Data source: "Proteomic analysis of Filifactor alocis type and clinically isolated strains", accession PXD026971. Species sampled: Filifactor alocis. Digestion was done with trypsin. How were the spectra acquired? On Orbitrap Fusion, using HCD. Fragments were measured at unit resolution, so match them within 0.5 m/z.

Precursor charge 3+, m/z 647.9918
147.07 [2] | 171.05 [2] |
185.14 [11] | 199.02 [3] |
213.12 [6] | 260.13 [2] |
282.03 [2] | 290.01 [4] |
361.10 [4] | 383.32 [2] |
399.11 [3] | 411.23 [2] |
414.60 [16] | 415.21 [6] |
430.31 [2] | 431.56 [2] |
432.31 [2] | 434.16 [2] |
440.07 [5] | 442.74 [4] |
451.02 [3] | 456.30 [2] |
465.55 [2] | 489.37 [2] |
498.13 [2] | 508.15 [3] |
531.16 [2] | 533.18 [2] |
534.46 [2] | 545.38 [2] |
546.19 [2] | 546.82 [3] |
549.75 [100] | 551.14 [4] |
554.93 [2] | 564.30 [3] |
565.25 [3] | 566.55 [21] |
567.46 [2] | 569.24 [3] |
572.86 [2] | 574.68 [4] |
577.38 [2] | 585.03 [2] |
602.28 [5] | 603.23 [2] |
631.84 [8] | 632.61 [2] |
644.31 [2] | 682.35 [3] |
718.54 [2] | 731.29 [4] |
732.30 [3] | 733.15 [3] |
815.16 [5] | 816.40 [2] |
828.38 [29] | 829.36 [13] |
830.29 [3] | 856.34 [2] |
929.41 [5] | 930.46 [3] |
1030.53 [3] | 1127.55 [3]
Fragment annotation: y(1) (147.07), y(2) (260.13), y(4) (430.31), y(5) (545.38), y(6) (602.28), y(7) (731.29), y(8) (828.38), y(8) 2+ (414.60), y(9) (929.41), y(10) (1030.53), y(11) (1127.55), y(11) 2+ (564.30), b(2) (213.12), b(6) (644.31), b(10)-H2O 2+ (498.13), a(2) (185.14), y(6) isotope (603.23), y(8) isotope (829.36), y(9) isotope (930.46)
Match: LVC(+57.02)EAANGPTTPEGDVALK, 99%
Formula: C82H136N22O30S; Cleavages seen: 12 of 18; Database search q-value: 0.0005; Protein's organism: Filifactor alocis; Neutral mass: 1940.954 Da